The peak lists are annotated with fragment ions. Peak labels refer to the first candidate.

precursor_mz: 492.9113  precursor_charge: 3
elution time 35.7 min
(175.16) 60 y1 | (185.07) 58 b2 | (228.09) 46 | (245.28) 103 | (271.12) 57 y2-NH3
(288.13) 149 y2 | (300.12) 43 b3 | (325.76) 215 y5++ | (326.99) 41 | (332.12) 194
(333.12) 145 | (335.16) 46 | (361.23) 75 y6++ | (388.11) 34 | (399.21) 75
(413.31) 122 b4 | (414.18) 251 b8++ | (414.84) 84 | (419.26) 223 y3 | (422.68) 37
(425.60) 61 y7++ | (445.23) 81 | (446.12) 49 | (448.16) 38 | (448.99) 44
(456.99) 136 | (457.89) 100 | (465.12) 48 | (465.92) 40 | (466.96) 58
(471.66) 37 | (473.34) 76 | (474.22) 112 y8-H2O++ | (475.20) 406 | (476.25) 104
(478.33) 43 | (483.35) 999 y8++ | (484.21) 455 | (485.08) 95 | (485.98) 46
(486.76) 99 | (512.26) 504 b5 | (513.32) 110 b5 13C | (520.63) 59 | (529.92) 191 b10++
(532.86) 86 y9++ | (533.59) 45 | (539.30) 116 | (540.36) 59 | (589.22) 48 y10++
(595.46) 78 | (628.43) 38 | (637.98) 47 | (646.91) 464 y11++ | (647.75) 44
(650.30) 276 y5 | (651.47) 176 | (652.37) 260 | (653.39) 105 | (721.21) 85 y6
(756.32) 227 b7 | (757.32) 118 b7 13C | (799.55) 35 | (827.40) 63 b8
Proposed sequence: AIDLVDEAC[Carbamidomethyl]AMIR - 99%
Monoisotopic mass: 1475.7112 Da
Mass error: +0.6 ppm
Source protein: Chaperone protein ClpB (clpB, A0ABT5UIP6)
Protein positions: 395-407
Organism: Eubacterium limosum
Precursor neutral mass: 1475.712 Da

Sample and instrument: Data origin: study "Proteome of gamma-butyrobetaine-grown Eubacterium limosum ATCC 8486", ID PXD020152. Sample origin: Eubacterium limosum. Conditions of this sample: strain: ATCC 8486; genome: CP019962.1; material: cells; treatment: gamma-butyrobetaine as growth substrate; dose: 50 mM; medium: defined anaerobic low salt medium. The digest was prepared with trypsin. Spectra from Orbitrap Fusion. Fragments were measured at unit resolution, so match them within 0.5 m/z.